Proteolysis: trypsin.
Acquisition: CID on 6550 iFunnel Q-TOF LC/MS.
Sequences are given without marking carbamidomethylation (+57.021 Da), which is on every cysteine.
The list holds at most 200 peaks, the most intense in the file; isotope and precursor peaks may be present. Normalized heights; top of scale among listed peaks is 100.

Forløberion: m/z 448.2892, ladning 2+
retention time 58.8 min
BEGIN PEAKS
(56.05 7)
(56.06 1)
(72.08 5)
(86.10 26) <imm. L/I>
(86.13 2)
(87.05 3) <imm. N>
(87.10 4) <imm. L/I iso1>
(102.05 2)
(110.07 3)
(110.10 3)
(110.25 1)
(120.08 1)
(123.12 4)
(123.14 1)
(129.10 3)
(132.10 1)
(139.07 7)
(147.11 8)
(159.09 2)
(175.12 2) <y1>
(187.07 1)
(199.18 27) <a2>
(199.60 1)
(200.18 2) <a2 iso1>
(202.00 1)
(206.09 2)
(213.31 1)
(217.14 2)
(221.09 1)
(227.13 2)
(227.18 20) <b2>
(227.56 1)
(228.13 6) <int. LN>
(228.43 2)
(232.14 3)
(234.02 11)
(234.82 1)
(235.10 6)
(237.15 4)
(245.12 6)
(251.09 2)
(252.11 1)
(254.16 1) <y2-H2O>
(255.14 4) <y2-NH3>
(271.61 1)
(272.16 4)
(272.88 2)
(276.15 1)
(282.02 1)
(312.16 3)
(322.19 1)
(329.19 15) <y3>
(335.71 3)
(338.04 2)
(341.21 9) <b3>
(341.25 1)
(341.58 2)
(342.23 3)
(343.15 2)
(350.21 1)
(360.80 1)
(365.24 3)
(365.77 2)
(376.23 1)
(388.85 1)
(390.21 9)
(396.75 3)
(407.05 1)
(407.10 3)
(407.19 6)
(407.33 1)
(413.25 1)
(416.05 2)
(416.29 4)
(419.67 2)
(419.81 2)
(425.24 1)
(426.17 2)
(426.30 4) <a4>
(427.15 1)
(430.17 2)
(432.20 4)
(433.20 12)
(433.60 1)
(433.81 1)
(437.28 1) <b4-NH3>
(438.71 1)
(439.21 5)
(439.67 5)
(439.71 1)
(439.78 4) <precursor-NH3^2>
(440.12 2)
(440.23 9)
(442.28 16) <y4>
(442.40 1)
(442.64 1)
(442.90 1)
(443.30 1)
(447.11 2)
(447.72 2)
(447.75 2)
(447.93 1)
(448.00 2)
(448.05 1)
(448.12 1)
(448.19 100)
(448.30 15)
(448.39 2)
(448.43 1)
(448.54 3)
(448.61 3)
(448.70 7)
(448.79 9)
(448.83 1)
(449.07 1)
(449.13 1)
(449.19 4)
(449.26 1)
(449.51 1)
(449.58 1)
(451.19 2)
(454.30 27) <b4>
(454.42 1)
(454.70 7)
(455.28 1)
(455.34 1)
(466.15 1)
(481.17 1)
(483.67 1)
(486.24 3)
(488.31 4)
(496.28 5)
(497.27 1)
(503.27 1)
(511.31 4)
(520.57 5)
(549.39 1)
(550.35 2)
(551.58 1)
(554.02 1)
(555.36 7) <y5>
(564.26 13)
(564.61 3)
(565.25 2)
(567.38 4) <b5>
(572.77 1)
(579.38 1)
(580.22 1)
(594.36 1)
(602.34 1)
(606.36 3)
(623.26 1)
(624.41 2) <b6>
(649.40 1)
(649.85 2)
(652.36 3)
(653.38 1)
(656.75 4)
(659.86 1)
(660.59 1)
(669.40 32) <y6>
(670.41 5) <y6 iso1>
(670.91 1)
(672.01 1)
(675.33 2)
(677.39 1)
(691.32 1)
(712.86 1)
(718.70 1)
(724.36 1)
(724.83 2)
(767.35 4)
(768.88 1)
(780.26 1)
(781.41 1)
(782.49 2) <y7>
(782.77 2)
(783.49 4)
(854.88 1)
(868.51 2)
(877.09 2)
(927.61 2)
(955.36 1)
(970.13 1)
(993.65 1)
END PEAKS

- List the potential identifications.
  * LLNILGPR [near certain]

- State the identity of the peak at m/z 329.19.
  Ion y3 is the peak at m/z 329.19: the last 3 residues (GPR), charge 1+.

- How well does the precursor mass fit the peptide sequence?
  The calculated value is m/z 448.2898, and the resulting error is -1.4 ppm.